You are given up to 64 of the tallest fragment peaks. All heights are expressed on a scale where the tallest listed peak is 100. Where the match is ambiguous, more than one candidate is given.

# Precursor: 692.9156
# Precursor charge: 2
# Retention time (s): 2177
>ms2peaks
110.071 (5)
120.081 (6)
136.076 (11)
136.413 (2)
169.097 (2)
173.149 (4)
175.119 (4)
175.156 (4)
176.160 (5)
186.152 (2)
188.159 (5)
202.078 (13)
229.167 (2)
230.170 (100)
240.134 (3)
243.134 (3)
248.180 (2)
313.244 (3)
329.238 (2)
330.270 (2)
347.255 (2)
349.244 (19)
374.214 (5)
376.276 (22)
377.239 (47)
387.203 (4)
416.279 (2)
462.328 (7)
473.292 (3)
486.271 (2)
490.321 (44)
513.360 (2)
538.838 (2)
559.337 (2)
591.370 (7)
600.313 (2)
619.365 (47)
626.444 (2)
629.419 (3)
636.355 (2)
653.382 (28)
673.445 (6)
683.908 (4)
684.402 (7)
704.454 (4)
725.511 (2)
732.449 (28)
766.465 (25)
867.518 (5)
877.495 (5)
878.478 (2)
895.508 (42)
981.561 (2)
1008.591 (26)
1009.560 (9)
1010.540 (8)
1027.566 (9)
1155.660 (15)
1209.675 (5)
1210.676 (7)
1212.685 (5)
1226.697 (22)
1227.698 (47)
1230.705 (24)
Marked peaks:
  376.276 y1 +K[+229.1629]
  653.382 y3 +YN
  766.465 y4 +L
  1008.591 y6 +IE
  377.239 b1 +[+229.1629]-F
  490.321 b2 +I
  619.365 b3 +E
  732.449 b4 +L
  895.508 b5 +Y
  1009.560 b6 +N
  473.292 y2-NH3
  636.355 y3-NH3
  878.478 y5-NH3
  877.495 b5-H2O
  349.244 a1
  462.328 a2
  591.370 a3
  704.454 a4
  867.518 a5
  981.561 a6
  683.908 p-H2O++
  684.402 p-NH3++
  243.134 int(IE)
  120.081 imm. F
  136.076 imm. Y
  230.170 cleaved tag
Top hit: [+229.1629]-FIELYNK[+229.1629] (50%) or [+229.1629]-FLELYNK[+229.1629] (50%)
Observed mass: 1383.817 Da

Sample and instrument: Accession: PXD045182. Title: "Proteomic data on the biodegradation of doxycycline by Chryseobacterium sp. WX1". The sample originates from Chryseobacterium sp. P567. Sample details: strain: WX1; material: cells; time: 24 h; medium: doxycycline degradation medium. The digesting enzyme was trypsin. Instrument: Orbitrap Exploris 480, HCD.